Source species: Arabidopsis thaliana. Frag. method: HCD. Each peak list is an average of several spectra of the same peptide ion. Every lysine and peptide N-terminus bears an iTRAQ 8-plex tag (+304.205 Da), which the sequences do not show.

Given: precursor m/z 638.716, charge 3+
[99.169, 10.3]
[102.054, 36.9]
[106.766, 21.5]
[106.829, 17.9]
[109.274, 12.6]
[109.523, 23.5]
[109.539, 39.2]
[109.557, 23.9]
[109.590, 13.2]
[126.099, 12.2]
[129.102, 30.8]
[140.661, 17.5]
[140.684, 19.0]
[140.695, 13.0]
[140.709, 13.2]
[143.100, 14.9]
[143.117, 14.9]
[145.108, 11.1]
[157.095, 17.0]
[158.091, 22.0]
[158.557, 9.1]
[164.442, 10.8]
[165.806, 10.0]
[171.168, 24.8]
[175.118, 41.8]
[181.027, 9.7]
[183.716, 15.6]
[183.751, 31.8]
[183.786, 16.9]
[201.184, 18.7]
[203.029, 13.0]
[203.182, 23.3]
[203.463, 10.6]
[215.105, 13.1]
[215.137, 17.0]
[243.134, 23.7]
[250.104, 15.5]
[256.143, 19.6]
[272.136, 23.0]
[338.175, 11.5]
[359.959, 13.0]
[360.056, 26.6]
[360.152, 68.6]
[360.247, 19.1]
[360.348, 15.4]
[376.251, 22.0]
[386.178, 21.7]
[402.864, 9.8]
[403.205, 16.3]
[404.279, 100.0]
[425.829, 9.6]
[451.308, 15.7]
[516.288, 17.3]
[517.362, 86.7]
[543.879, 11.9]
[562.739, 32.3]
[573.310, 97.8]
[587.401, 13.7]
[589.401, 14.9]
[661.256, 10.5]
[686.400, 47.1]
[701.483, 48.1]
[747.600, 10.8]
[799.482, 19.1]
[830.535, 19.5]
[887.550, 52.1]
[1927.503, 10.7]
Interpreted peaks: 175.12 (y1); 403.21 (y3); 516.29 (y4); 573.31 (y5); 686.40 (y6); 799.48 (y7); 404.28 (b1); 517.36 (b2); 701.48 (b4); 830.54 (b5); 887.55 (b6); 158.09 (y1-NH3); 272.14 (y2-NH3); 386.18 (y3-NH3); 102.05 (E immonium)
Ranking:
1. VLAIEGVELIGINNR: 0.99
Modifications: only the fixed ones | Calculated mass: 1913.1253 Da | Explained intensity: 41% | Residues whose order the peaks leave open: A3-I4, V7-E8